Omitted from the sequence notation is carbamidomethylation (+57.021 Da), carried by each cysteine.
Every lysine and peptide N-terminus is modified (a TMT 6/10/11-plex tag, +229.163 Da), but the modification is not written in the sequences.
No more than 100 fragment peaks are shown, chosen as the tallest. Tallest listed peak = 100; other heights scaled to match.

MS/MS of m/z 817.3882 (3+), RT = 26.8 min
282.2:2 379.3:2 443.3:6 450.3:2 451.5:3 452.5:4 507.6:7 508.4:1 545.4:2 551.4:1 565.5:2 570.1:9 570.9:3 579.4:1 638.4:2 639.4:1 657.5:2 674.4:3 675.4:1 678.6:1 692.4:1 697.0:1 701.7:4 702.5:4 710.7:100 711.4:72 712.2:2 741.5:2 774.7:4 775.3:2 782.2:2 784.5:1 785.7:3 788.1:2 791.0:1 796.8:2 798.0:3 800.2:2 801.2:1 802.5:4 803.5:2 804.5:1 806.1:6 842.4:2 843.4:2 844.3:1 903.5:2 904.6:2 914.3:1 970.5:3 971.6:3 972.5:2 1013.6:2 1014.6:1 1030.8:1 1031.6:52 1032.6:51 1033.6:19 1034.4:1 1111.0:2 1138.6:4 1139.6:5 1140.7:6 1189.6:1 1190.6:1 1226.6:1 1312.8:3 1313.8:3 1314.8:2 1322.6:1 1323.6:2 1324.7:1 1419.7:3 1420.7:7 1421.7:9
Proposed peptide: VSEEQTQPPSPAGAGM[+15.9949]STAM[+15.9949]GR - very high
Calculated monoisotopic mass: 2449.1416 Da
Error: +0.5 ppm
Intensity explained: 42%
Cleavages seen: 8 of 21
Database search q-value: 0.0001
Protein match: Gamma-interferon-inducible protein 16 (IFI16, Q16666)
Location: 144-165
Protein's organism: Homo sapiens
Annotation: 710.7 y15^2, 1031.6 b7, 570.1 y12^2, 1138.6 y12, 774.7 y16^2, 802.5 b5, 1419.7 y15, 1312.8 b10, 970.5 y10, 1313.8 b10 M+1, 674.4 b4, 803.5 b5 M+1, 842.4 y8, 1013.6 b7-H2O, 903.5 b6, 675.4 b4 M+1, 1014.6 b7-H2O M+1, 1322.6 y14

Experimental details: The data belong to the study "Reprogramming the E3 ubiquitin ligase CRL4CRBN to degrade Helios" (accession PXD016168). Sample species: Homo sapiens. The sample: run type: fraction series; strain: Jurkat; material: cells; health: T-cell acute lymphoblastic leukemia cell line; time: 4 hours; tmt channels: vehicle (DMSO) x3, ALV1 1 µM, ALV2 1 µM; fraction: 12. Cleavage enzyme: trypsin. The spectra come from Orbitrap Fusion Lumos, and fragmentation was by CID. Fragment m/z values are accurate only to about 0.5.